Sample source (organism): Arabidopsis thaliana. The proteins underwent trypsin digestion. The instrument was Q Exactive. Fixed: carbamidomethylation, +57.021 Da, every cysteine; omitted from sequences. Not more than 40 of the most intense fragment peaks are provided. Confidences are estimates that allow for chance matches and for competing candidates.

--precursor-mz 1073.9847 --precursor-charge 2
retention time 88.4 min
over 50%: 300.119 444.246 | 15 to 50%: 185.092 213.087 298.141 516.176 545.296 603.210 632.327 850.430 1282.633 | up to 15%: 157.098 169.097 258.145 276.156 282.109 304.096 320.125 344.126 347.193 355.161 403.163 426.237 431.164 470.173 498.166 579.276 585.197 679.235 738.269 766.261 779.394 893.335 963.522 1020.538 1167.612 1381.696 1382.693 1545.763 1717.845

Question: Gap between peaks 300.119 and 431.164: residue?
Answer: A gap of 131.045 fits methionine (M), residue mass 131.040.

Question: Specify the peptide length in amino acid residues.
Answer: Number of residues: 20.

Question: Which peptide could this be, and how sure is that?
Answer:
#1 SPDMGDYVDFGIAFSTPAEK - 99%

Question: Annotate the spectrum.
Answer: 157.098 -> a_2, 169.097 -> int PA, 185.092 -> b_2, 213.087 -> int PD, 258.145 -> y_2-H2O, 276.156 -> y_2, 282.109 -> b_3-H2O, 298.141 -> int PAE, 300.119 -> b_3, 304.096 -> int DMG, 320.125 -> int DFG, 344.126 -> int PDM, 347.193 -> y_3, 403.163 -> a_4, 426.237 -> y_4-H2O, 431.164 -> b_4, 444.246 -> y_4, 470.173 -> b_5-H2O, 516.176 -> int PDMGD, 545.296 -> y_5, 585.197 -> b_6-H2O, 603.210 -> b_6, 632.327 -> y_6, 779.394 -> y_7, 850.430 -> y_8, 963.522 -> y_9, 1020.538 -> y_10, 1167.612 -> y_11, 1282.633 -> y_12, 1381.696 -> y_13, 1382.693 -> y_13 isotope

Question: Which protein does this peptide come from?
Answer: Mechanosensitive ion channel protein 9 (MSL9, Q84M97), residues 634 to 653 (other genes whose proteins hold it: 3).

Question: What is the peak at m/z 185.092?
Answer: It is b_2 at m/z 185.092: the first 2 residues (SP), charge 1+.

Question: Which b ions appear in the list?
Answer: b2, b3, b4 and b6.

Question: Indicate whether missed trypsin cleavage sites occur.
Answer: No missed cleavages.